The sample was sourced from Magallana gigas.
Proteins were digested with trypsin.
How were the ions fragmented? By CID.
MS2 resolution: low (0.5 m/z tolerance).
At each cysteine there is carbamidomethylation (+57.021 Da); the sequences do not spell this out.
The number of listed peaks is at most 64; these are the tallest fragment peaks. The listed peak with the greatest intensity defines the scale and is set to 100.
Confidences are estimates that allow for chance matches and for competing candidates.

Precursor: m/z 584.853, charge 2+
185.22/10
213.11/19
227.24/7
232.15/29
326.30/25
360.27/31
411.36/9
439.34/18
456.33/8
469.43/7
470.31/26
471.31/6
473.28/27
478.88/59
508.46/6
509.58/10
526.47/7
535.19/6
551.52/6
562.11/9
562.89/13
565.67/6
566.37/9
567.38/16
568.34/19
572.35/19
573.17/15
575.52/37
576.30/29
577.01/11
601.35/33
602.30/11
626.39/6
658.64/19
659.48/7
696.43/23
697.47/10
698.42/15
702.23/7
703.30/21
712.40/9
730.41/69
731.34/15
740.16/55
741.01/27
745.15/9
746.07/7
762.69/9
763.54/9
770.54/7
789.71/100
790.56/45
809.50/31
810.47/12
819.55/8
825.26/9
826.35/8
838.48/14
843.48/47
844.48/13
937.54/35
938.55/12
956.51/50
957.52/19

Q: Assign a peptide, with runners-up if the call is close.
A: VILLEQIQGR, 0.90

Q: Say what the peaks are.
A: 185.22 is a2, 213.11 is b2, 232.15 is y2, 326.30 is b3, 360.27 is y3, 411.36 is a4, 439.34 is b4, 456.33 is y4-17, 473.28 is y4, 478.88 is y8^2, 526.47 is y9-18^2, 568.34 is b5, 575.52 is prec-18^2, 601.35 is y5, 602.30 is y5 13C, 696.43 is b6, 697.47 is b6 13C, 712.40 is y6-18, 730.41 is y6, 731.34 is y6 13C, 809.50 is b7, 810.47 is b7 13C, 843.48 is y7, 844.48 is y7 13C, 937.54 is b8, 956.51 is y8, 957.52 is y8 13C

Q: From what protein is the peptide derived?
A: Small ribosomal subunit protein uS15m (A0A8W8J3R2), residues 254 to 263 (not unique: other genes encoding it, 2).

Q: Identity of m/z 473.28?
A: The peak at m/z 473.28 is the ion y4, which here means the last 4 residues (IQGR), charge 1+.